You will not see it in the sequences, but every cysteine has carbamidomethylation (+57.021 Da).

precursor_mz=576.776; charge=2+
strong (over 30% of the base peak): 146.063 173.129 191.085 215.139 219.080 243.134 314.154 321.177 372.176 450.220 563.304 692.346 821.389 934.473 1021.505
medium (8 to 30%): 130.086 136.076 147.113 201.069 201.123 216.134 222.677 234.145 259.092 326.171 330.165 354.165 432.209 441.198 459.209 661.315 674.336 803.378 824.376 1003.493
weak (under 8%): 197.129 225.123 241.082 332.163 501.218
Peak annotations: 147.11 [y_1 +K] | 234.15 [y_2 +S] | 321.18 [y_3 +S] | 450.22 [y_4 +E] | 563.30 [y_5 +I] | 692.35 [y_6 +E] | 821.39 [y_7 +E] | 934.47 [y_8 +L] | 1021.51 [y_9 +S] | 219.08 [b_2 +MS] | 332.16 [b_3 +L] | 130.09 [y_1-NH3] | 216.13 [y_2-H2O] | 432.21 [y_4-H2O] | 674.34 [y_6-H2O] | 803.38 [y_7-H2O] | 1003.49 [y_9-H2O] | 201.07 [b_2-H2O] | 314.15 [b_3-H2O] | 191.09 [a_2] | 173.13 [internal SL-CO] | 201.12 [internal SL] | 215.14 [internal LE-CO] | 225.12 [internal LE-H2O] | 241.08 [internal EE-H2O] | 243.13 [internal LE] | 259.09 [internal EE] | 330.17 [internal SLE] | 354.17 [internal LEE-H2O] | 372.18 [internal LEE] | 459.21 [internal SLEE] | 501.22 [internal EEIE]
Best hit: MSLEEIESSK
P(correct): 0.99
Matched intensity: 87%; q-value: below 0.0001; Measured neutral mass: 1151.537 Da; Residues whose order the peaks leave open: none

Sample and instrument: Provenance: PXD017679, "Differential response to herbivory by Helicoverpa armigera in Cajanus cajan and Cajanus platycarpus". The sample material stems from Cajanus cajan. Recorded for this sample: material: leaf. Enzyme used for proteolysis: trypsin. The data come from Q Exactive HF.